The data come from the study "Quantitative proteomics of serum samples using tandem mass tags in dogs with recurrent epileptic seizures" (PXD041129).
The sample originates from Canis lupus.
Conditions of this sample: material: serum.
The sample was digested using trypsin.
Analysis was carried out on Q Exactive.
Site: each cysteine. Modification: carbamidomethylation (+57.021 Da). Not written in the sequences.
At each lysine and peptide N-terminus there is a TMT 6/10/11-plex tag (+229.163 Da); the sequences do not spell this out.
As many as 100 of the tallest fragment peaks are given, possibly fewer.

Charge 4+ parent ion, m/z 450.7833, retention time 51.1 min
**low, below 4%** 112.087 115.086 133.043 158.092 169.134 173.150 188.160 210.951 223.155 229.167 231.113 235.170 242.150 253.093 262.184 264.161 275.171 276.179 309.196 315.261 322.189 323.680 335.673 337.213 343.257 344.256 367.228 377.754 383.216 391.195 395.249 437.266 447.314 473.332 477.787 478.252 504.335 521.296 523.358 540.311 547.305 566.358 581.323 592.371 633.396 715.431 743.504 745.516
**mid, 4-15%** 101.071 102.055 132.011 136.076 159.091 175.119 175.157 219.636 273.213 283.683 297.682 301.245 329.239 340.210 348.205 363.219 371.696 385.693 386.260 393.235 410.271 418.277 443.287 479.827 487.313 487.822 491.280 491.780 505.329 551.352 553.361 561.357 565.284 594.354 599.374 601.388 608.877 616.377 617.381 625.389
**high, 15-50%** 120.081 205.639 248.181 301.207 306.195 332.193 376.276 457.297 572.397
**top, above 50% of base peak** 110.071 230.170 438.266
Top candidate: AHIQFKP[Oxidation]QK (high, 90%)
PTMs: oxidation on P7
Calculated monoisotopic mass: 1799.1026 Da
Mass error: +0.8 ppm
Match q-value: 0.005
Source protein: Inter-alpha-trypsin inhibitor heavy chain 4 (ITIH4, A0A8C0M760)
Taxon: Canis lupus
Stretches of unproven order: none
Assigned peaks: 376.276 y_1 | 504.335 y_2 | 617.381 y_3 | 309.196 y_3++ | 487.822 y_4++ | 561.357 y_5++ | 625.389 y_6++ | 301.207 b_1 | 438.266 b_2 | 219.636 b_2++ | 551.352 b_3 | 276.179 b_3++ | 340.210 b_4++ | 592.371 b_6++ | 395.249 b_6+++ | 487.313 y_2-NH3 | 599.374 y_3-H2O | 273.213 a_1 | 410.271 a_2 | 523.358 a_3 | 633.396 int(QFK) | 101.071 imm. Q | 110.071 imm. H | 120.081 imm. F | 230.170 intact tag